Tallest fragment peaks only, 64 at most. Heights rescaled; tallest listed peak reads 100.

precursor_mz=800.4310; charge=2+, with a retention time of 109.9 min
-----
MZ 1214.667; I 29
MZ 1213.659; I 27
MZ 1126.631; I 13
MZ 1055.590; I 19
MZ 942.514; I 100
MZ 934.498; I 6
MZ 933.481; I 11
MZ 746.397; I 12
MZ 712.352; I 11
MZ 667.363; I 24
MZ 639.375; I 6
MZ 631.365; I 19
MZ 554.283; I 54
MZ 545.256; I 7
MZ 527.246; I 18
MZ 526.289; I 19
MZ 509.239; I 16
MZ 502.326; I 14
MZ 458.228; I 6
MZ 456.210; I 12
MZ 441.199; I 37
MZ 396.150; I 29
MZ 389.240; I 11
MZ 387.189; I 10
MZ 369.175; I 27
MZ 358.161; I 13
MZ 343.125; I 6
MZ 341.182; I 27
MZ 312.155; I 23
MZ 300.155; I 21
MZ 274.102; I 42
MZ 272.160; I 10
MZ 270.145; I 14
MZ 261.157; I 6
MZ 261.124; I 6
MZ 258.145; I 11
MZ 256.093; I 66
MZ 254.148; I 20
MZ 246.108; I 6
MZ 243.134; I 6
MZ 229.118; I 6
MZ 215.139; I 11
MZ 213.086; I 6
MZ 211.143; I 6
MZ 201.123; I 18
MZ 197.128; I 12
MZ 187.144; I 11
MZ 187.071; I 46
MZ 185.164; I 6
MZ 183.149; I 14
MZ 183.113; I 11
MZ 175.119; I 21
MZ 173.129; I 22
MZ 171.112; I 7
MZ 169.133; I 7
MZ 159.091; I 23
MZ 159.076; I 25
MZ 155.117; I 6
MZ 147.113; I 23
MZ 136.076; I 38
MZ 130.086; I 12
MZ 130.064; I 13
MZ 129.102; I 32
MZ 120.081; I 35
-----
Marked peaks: 147.11 = y_1 +K, 389.24 = y_3 +IE, 502.33 = y_4 +L, 631.37 = y_5 +E, 746.40 = y_6 +D, 942.51 = y_8 +PV, 1055.59 = y_9 +L, 1126.63 = y_10 +A, 1213.66 = y_11 +S, 187.07 = b_2 +DA, 274.10 = b_3 +S, 387.19 = b_4 +I, 545.26 = b_6 +SA, 129.10 = y_1-H2O, 130.09 = y_1-NH3, 258.15 = y_2-H2O, 256.09 = b_3-H2O, 369.18 = b_4-H2O, 456.21 = b_5-H2O, 527.25 = b_6-H2O, 159.08 = a_2, 246.11 = a_3, 169.13 = internal-PV-CO, 173.13 = internal-SI-CO, 183.11 = internal-SI-H2O, 183.15 = internal-LP-CO, 197.13 = internal-PV, 201.12 = internal-SI, 211.14 = internal-LP, 215.14 = internal-EL-CO, 243.13 = internal-EL, 254.15 = internal-ASI-H2O, 272.16 = internal-ASI, 312.16 = internal-PVD, 358.16 = internal-DEL, 441.20 = internal-PVDE, 554.28 = internal-PVDEL, 667.36 = internal-PVDELI, 1214.67 = y_11 isotope
Putative peptide: DASISALPVDELIEK
Probability correct: 99%
Mods: none
Backbone bonds with an ion: 11 of 14
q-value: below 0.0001
Measured neutral mass: 1598.847 Da
Residues whose order the peaks leave open: D1-A2, P8-V9, I13-E14

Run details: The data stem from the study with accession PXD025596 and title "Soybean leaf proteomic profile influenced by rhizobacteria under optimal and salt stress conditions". organism=Glycine max. Experimental condition: material: leaf; setting: growth chamber, vermiculite; time: 28 days after planting. Protease: trypsin. Instrument: Q Exactive HF.